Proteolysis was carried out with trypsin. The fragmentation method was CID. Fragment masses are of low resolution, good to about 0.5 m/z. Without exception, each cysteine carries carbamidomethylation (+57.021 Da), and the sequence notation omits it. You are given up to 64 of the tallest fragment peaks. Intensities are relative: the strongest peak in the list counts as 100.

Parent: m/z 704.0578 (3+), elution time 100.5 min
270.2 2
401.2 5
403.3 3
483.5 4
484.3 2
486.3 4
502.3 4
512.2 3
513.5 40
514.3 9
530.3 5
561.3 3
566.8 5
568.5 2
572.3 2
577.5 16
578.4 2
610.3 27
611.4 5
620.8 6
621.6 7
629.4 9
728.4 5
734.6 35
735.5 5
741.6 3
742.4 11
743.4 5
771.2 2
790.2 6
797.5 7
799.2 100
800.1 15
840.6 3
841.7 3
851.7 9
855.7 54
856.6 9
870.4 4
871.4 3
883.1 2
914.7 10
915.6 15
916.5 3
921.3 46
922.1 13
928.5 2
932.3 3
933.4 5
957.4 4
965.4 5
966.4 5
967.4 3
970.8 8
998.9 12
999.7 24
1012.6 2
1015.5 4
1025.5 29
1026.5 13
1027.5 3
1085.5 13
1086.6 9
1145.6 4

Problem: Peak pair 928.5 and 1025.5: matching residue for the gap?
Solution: The spacing of 97.0 matches proline (P), whose residue mass is 97.1.

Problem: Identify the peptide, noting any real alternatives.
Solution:
1. IGVMIEVGASKPEAVSNPALK | 99%

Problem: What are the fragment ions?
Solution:
b3	270.2
b4	401.2
a5	486.3
y10 2+	513.5
y11 2+	577.5
y12 2+	620.8
y6	629.4
y7	728.4
y15 2+	734.6
b15 2+	741.6
b7	742.4
b7 13C	743.4
y16 2+	799.2
y17 2+	855.7
b9	870.4
b9 13C	871.4
y18 2+	921.3
y9	928.5
b10	957.4
y19 2+	970.8
y20 2+	998.9
y10	1025.5
y10 13C	1026.5
b11	1085.5
b11 13C	1086.6

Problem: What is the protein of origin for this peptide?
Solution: Elongation factor Ts (tsf, P61331, Bdellovibrio bacteriovorus), residues 162 to 182.

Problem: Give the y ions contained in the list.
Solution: y6, y7, y9, y10, y11, y12, y15, y16, y17, y18, y19 and y20.